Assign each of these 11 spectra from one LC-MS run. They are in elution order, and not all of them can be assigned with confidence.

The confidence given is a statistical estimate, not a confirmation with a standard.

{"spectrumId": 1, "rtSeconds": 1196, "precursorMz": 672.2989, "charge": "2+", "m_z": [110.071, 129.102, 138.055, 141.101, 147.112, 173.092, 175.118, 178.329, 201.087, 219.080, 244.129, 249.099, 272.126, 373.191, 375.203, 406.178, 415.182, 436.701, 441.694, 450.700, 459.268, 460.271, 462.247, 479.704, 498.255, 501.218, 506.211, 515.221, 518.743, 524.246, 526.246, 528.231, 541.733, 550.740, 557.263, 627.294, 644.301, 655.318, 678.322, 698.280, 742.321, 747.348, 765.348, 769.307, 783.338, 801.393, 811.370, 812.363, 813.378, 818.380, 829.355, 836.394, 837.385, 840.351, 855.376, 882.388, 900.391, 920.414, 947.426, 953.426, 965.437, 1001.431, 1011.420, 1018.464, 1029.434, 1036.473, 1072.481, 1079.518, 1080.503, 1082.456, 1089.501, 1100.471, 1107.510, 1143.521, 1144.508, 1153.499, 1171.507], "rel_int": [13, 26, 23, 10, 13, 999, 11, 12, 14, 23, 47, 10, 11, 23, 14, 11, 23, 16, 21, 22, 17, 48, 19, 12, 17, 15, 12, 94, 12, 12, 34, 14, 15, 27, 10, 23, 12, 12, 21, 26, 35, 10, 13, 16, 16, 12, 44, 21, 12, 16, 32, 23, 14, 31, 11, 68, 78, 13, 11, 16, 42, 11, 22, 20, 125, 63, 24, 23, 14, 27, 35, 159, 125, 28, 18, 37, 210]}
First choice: AM(ox)IGHTDSAEAAPG, 95%
Mass error: +0.7 ppm; Taxon: Homo sapiens; Peptide ends: one end was not made by the enzyme
Matched peaks: 110.071 (immonium H), 173.092 (y2), 201.087 (AE internal), 219.080 (b2), 244.129 (y3), 272.126 (AEA internal), 406.178 (b8-H2O(2+)), 415.182 (b8(2+)), 441.694 (b9-H2O(2+)), 450.700 (b9(2+)), 462.247 (b5-CH4SO), 498.255 (a5), 506.211 (b10-H2O(2+)), 515.221 (b10(2+)), 526.246 (b5), 541.733 (b11-H2O(2+)), 550.740 (b11(2+)), 627.294 (b6), 678.322 (b7-CH4SO), 742.321 (b7), 829.355 (b8), 836.394 (b9-CH4SO), 882.388 (b9-H2O), 900.391 (b9), 965.437 (b10-CH4SO), 1011.420 (b10-H2O), 1029.434 (b10), 1036.473 (b11-CH4SO), 1072.481 (a11), 1082.456 (b11-H2O), 1100.471 (b11), 1107.510 (y12-H2O), 1143.521 (a12), 1153.499 (b12-H2O), 1171.507 (b12)

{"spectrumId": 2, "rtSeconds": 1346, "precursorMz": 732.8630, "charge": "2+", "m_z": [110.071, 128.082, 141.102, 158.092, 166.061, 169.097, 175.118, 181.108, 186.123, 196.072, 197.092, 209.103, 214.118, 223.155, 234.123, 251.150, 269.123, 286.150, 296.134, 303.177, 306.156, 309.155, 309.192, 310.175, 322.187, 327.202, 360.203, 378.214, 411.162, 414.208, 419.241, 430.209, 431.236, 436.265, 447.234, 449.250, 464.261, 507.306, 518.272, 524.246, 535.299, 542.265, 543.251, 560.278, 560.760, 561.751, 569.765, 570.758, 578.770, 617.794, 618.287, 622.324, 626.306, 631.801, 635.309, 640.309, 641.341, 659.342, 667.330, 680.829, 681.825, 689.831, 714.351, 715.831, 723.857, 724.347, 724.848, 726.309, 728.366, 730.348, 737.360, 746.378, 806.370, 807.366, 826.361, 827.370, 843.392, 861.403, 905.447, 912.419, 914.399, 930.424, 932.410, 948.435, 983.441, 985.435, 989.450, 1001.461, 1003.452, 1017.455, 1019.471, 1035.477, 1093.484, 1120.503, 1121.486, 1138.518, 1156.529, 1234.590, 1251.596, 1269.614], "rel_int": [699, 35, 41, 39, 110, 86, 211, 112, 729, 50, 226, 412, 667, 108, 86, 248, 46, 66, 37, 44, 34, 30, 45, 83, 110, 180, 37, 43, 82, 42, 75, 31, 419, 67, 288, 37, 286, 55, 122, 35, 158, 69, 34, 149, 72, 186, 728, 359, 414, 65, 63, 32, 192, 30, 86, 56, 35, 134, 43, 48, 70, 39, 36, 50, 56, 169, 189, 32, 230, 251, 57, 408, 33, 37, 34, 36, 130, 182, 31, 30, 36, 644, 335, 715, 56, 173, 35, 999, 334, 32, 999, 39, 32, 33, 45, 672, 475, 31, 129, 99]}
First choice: no confident match

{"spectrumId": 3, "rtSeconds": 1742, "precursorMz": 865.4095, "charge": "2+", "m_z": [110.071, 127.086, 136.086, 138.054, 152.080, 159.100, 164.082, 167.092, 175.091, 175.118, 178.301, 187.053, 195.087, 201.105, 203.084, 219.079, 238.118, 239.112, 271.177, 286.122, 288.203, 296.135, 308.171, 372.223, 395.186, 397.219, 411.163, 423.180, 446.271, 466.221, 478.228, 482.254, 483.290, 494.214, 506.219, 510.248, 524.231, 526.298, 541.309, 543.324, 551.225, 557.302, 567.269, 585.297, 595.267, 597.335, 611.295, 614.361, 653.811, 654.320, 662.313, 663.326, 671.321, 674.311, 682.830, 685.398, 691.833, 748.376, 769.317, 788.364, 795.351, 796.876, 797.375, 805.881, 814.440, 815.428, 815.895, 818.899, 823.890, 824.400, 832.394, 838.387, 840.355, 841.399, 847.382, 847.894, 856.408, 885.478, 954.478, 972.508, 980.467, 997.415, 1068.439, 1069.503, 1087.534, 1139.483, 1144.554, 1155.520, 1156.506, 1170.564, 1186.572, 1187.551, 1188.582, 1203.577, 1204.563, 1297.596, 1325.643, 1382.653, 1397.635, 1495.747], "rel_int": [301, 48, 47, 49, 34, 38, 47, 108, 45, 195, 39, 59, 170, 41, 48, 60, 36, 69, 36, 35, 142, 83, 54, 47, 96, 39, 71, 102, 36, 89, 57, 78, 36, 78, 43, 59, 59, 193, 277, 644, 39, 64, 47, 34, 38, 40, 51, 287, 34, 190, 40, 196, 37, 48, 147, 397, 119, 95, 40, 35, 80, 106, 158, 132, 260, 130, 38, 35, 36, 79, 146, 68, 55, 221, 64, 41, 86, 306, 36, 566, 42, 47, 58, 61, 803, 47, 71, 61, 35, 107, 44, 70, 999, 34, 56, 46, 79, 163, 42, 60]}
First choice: AM(diox)IGHTDSAEAAPGTIR, 85% or other, 15%
Mass error: -3.3 ppm; Taxon: Homo sapiens
Matched peaks: 110.071 (immonium H), 167.092 (GH-CO internal), 175.118 (y1), 195.087 (GH internal), 239.112 (HT internal), 271.177 (y2-NH3), 288.203 (y2), 296.135 (GHT internal), 308.171 (IGH internal), 372.223 (y3-NH3), 411.163 (GHTD internal), 423.180 (b8(2+)), 446.271 (y4), 524.231 (b5-H2O), 526.298 (y5-NH3), 543.324 (y5), 597.335 (y6-NH3), 614.361 (y6), 654.320 (y13-H2O(2+)), 663.326 (y13(2+)), 682.830 (y14-H2O(2+)), 685.398 (y7), 691.833 (y14(2+)), 748.376 (y15(2+)), 814.440 (y8), 856.408 (p-H2O(2+)), 885.478 (y9), 972.508 (y10), 1087.534 (y11), 1170.564 (y12-H2O), 1188.582 (y12), 1325.643 (y13), 1382.653 (y14), 1495.747 (y15)

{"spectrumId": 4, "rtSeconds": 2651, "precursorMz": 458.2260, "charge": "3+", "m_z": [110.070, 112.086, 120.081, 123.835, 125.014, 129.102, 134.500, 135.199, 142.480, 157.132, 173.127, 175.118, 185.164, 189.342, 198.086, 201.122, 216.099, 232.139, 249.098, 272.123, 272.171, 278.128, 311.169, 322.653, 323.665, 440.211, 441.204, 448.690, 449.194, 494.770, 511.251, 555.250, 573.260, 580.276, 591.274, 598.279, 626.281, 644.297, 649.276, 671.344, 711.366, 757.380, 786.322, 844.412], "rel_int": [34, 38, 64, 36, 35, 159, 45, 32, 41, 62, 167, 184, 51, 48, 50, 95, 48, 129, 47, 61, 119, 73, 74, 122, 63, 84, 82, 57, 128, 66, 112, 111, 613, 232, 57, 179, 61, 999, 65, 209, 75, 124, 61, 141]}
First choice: QSLEASLAET(-h2o)EGR, 45% or QSLEASLAE(-h2o)TEGR, 20% or QSLEASLAETE(-h2o)GR, 20%
Taxon: Homo sapiens
Matched peaks for the leading candidate: 112.086 (immonium R-NH3), 173.127 (SL-CO internal), 175.118 (y1), 198.086 (b2-H2O), 201.122 (SL internal), 216.099 (b2), 232.139 (y2), 278.128 (y5-H2O(2+)), 311.169 (b3-H2O), 322.653 (y6(2+)), 440.211 (b4-H2O), 511.251 (b5-H2O), 555.250 (y5-H2O), 573.260 (y5), 598.279 (b6-H2O), 626.281 (y6-H2O), 644.297 (y6), 711.366 (b7-H2O), 757.380 (y7), 844.412 (y8)

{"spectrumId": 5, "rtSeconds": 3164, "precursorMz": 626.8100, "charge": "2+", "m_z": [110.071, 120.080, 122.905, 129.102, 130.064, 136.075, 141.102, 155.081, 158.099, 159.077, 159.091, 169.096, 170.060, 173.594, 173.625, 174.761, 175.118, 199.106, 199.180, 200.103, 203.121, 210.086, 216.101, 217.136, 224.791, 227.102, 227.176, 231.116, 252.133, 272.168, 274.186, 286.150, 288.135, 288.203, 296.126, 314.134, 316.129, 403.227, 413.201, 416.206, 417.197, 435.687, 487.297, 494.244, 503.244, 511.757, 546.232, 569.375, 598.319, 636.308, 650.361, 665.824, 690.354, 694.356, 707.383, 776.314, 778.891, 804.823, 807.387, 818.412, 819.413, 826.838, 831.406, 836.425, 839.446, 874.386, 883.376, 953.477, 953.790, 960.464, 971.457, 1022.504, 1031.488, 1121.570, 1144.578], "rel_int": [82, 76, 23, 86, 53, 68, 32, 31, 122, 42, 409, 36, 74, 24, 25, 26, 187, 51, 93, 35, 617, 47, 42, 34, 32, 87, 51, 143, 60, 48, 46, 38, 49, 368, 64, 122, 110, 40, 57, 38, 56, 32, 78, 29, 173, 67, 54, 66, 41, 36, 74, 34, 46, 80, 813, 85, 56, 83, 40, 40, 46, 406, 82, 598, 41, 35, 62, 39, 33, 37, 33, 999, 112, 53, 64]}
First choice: MVWEGYNVVR, 99%
Mass error: -1.3 ppm; Taxon: Homo sapiens; Peptide ends: one end was not made by the enzyme
Matched peaks: 136.075 (immonium Y), 159.091 (immonium W), 175.118 (y1), 203.121 (a2), 231.116 (b2), 274.186 (y2), 288.135 (WE-CO internal), 316.129 (WE internal), 417.197 (b3), 487.297 (y4), 503.244 (y8-NH3(2+)), 511.757 (y8(2+)), 546.232 (b4), 650.361 (y5), 690.354 (y6-NH3), 707.383 (y6), 818.412 (y7-H2O), 836.425 (y7), 1022.504 (y8), 1121.570 (y9)

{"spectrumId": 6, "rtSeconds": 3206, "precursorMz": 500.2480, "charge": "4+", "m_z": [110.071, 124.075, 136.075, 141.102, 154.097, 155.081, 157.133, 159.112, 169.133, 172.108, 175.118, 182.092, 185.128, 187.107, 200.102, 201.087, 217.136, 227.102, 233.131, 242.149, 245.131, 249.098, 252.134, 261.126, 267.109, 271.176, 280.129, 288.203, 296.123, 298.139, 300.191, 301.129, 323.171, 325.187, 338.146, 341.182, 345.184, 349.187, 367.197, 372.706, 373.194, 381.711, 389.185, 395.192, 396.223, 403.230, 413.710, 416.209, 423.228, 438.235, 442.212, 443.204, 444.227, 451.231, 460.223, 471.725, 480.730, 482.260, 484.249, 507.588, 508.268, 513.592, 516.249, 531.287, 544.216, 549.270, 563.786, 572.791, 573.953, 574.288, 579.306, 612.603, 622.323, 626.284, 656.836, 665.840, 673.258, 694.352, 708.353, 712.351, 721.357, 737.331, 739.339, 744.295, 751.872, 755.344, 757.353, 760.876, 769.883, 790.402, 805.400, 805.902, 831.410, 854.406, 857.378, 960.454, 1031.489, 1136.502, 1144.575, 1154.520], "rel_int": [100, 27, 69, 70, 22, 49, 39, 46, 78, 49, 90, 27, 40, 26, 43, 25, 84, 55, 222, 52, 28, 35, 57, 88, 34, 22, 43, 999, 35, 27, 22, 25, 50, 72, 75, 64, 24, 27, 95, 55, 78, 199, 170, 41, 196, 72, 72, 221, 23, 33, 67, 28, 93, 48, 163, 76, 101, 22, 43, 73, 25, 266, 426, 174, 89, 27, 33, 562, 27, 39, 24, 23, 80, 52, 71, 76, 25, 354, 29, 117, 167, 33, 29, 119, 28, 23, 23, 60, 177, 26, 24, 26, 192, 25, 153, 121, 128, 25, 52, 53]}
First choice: M(ox)LQAPES(-h2o)VLAEHYQDLR, 55% or M(ox)LQAPE(-h2o)SVLAEHYQDLR, 30%
Taxon: Homo sapiens
Matched peaks for the leading candidate: 110.071 (immonium H), 136.075 (immonium Y), 157.133 (LA-CO internal), 172.108 (QA-CO internal), 175.118 (y1), 185.128 (LA internal), 200.102 (QA internal), 201.087 (AE internal), 227.102 (PE internal), 233.131 (a2), 242.149 (LQ internal), 249.098 (EH-H2O internal), 261.126 (b2), 267.109 (EH internal), 271.176 (y2-NH3), 280.129 (APE-H2O internal), 288.203 (y2), 296.123 (PES(-h2o) internal), 298.139 (APE internal), 301.129 (HY internal), 325.187 (b3-CH4SO), 338.146 (AEH internal), 389.185 (b3), 395.192 (PES(-h2o)V internal), 396.223 (b4-CH4SO), 403.230 (y3), 416.209 (y6(2+)), 442.212 (b4-H2O), 451.231 (LAEH internal), 460.223 (b4), 471.725 (y7-H2O(2+)), 480.730 (y7(2+)), 484.249 (p-CH4SO(4+)), 513.592 (y13(3+)), 516.249 (y8(2+)), 531.287 (y4), 544.216 (HYQD internal), 563.786 (y9-H2O(2+)), 572.791 (y9(2+)), 622.323 (y10(2+)), 656.836 (y11(2+)), 694.352 (y5), 712.351 (y12-H2O(2+)), 721.357 (y12(2+)), 737.331 (b7-H2O), 755.344 (b7), 760.876 (y13-H2O(2+)), 769.883 (y13(2+)), 805.400 (y14(2+)), 805.902 (y14(2+)+i), 831.410 (y6), 854.406 (b8), 960.454 (y7), 1031.489 (y8), 1144.575 (y9)

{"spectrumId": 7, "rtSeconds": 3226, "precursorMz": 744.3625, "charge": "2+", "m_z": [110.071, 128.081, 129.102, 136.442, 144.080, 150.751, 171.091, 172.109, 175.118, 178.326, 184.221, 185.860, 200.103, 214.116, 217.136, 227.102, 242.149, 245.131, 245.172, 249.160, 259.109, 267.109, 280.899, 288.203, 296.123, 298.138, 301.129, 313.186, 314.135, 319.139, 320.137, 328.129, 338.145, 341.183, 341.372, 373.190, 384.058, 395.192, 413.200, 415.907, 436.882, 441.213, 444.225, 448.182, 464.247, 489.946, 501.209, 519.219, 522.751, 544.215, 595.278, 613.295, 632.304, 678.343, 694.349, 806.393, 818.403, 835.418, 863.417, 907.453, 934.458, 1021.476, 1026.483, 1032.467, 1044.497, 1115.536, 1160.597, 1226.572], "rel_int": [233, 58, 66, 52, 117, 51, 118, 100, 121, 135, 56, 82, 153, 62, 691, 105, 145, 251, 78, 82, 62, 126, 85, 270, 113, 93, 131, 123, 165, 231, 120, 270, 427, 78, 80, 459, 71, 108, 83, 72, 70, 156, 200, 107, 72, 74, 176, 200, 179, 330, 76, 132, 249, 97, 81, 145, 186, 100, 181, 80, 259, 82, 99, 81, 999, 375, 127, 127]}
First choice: MLQAPESVLAEHY, 99%
Mass error: -1.5 ppm; Taxon: Homo sapiens; Peptide ends: one end was not made by the enzyme
Matched peaks: 110.071 (immonium H), 172.109 (QA-CO internal), 200.103 (QA internal), 217.136 (a2), 227.102 (PE internal), 242.149 (LQ internal), 245.131 (b2), 267.109 (EH internal), 296.123 (PES-H2O internal), 298.138 (APE internal), 301.129 (y2-H2O), 313.186 (LQA internal), 314.135 (PES internal), 319.139 (y2), 320.137 (AEH-H2O internal), 338.145 (AEH internal), 373.190 (b3), 413.200 (PESV internal), 444.225 (b4), 448.182 (y3), 501.209 (y4-H2O), 519.219 (y4), 522.751 (y9(2+)), 613.295 (y11-H2O(2+)), 632.304 (y5), 818.403 (y7), 1026.483 (y9-H2O), 1044.497 (y9), 1115.536 (y10), 1226.572 (y11-NH3)

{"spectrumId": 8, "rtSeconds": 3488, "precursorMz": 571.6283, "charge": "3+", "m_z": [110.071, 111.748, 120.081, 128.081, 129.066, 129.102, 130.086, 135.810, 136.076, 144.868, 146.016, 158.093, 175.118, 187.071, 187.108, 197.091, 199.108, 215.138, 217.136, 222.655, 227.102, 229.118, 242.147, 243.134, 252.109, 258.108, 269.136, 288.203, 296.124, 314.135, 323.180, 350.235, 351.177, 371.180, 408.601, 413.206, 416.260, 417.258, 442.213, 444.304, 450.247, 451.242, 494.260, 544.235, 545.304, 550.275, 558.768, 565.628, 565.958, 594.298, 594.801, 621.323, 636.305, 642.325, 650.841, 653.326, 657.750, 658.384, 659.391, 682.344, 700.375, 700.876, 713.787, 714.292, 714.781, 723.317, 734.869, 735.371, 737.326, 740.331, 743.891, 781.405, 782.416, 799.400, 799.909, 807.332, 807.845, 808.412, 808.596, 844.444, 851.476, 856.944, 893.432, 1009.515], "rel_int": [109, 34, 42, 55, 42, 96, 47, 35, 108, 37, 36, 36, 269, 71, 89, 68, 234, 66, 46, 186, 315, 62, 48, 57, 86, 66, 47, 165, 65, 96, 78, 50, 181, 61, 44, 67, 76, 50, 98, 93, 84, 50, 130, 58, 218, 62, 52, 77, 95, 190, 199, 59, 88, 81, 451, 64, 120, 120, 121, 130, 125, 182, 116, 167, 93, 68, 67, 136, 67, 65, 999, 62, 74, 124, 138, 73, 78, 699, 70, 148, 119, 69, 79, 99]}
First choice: PESVLAEHYQDLRR, 99%
Mass error: -0.6 ppm; Taxon: Homo sapiens; Peptide ends: one end was not made by the enzyme
Matched peaks: 110.071 (immonium H), 136.076 (immonium Y), 158.093 (y1-NH3), 175.118 (y1), 187.108 (SV internal), 199.108 (a2), 222.655 (y3(2+)), 227.102 (b2), 229.118 (DL internal), 296.124 (b3-H2O), 314.135 (b3), 413.206 (b4), 444.304 (y3), 494.260 (y7(2+)), 565.628 (p-H2O(3+)), 565.958 (p-NH3(3+)), 594.298 (y9(2+)), 594.801 (y9(2+)+i), 642.325 (y10-NH3(2+)), 650.841 (y10(2+)), 700.375 (y11(2+)), 700.876 (y11(2+)+i), 735.371 (y12-NH3(2+)), 743.891 (y12(2+)), 799.400 (y13-H2O(2+)), 808.412 (y13(2+)), 856.944 (p(2+))

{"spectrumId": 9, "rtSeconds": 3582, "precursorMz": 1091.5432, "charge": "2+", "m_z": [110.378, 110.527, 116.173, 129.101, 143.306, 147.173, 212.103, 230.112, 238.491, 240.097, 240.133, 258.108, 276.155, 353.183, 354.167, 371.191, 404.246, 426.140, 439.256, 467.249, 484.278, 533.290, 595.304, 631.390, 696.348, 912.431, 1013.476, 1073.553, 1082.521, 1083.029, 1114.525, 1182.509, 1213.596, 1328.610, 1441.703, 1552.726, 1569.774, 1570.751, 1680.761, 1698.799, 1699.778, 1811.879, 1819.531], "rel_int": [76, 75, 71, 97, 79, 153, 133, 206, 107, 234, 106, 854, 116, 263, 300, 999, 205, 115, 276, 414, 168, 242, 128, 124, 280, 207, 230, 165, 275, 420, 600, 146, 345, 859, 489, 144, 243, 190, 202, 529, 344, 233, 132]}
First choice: QEIIEQLDVTTSEYEKEK, 99%
Mass error: +1.4 ppm; Taxon: Homo sapiens; Peptide ends: one end was not made by the enzyme
Matched peaks: 129.101 (y1-H2O), 230.112 (a2), 240.097 (b2-H2O), 258.108 (b2), 276.155 (y2), 353.183 (b3-H2O), 354.167 (b3-NH3), 371.191 (b3), 404.246 (y3), 467.249 (b4-NH3), 484.278 (b4), 533.290 (y4), 595.304 (b5-H2O), 696.348 (y5), 912.431 (y7), 1013.476 (y8), 1082.521 (p-H2O(2+)), 1083.029 (p-NH3(2+)), 1114.525 (y9), 1213.596 (y10), 1328.610 (y11), 1441.703 (y12), 1552.726 (y13-NH3), 1569.774 (y13), 1698.799 (y14), 1811.879 (y15)

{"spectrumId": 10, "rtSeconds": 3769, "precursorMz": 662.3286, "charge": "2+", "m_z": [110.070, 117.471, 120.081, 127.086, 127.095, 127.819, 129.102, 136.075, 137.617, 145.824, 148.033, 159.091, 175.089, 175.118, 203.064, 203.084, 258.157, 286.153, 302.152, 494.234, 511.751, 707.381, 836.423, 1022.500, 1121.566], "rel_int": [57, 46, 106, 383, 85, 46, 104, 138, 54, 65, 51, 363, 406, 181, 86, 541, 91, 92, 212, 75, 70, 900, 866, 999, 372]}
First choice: AMVWEGYNVVR, 99%
Mass error: -1.1 ppm; Taxon: Homo sapiens; Peptide ends: one end was not made by the enzyme
Matched peaks: 136.075 (immonium Y), 159.091 (immonium W), 175.089 (a2), 175.118 (y1), 203.084 (b2), 258.157 (VW-CO internal), 286.153 (VW internal), 302.152 (b3), 511.751 (y8(2+)), 707.381 (y6), 836.423 (y7), 1022.500 (y8), 1121.566 (y9)

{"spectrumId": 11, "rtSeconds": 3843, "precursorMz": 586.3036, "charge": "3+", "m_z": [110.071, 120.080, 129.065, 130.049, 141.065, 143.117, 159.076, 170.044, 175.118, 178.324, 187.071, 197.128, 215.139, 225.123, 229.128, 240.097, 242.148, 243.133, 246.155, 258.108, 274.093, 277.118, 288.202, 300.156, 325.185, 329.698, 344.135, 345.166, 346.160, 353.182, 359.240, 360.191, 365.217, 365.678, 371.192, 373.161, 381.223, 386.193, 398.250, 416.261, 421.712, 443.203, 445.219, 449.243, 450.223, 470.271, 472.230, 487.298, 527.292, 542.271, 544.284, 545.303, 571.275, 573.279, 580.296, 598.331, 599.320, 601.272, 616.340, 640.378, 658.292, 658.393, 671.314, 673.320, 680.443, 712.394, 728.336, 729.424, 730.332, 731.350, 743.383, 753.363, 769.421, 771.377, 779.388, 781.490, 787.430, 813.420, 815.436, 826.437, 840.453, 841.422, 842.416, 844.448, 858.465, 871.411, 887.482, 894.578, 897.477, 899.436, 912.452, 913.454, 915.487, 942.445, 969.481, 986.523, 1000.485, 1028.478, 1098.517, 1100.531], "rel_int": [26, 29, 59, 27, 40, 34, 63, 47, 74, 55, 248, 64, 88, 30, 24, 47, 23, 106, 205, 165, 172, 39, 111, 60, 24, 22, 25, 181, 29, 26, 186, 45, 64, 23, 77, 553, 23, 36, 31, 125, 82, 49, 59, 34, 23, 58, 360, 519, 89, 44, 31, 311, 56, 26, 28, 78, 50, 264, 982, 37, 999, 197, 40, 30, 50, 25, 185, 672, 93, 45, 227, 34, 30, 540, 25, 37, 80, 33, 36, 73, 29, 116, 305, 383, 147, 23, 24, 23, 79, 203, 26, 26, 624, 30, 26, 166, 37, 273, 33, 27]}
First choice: EE(-h2o)M(ox)KRVQEALQIER, 25% or E(-h2o)EM(ox)KRVQEALQIER, 15% or other, 60%
Matched peaks for the leading candidate: 175.118 (y1), 329.698 (y5(2+)), 353.182 (QIE-H2O internal), 365.217 (y6(2+)), 371.192 (QIE internal), 386.193 (b6(2+)), 450.223 (b7(2+)), 527.292 (y4-H2O), 545.303 (y4), 580.296 (p-H2O(3+)), 640.378 (y5-H2O), 658.393 (y5), 712.394 (y6-NH3), 729.424 (y6), 743.383 (a6), 753.363 (b6-H2O), 771.377 (b6), 840.453 (y7-H2O), 858.465 (y7), 899.436 (b7), 986.523 (y8), 1000.485 (a8), 1028.478 (b8)

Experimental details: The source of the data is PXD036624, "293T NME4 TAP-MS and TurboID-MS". The sample material stems from Homo sapiens. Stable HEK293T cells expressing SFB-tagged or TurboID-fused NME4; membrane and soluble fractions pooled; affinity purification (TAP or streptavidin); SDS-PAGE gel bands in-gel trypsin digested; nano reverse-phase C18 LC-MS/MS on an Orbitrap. Recorded for this sample: strain: HEK293T; material: cells; treatment: bait: NME4. Cleaved with trypsin. MS2 spectra: HCD, acquired on Q Exactive HF.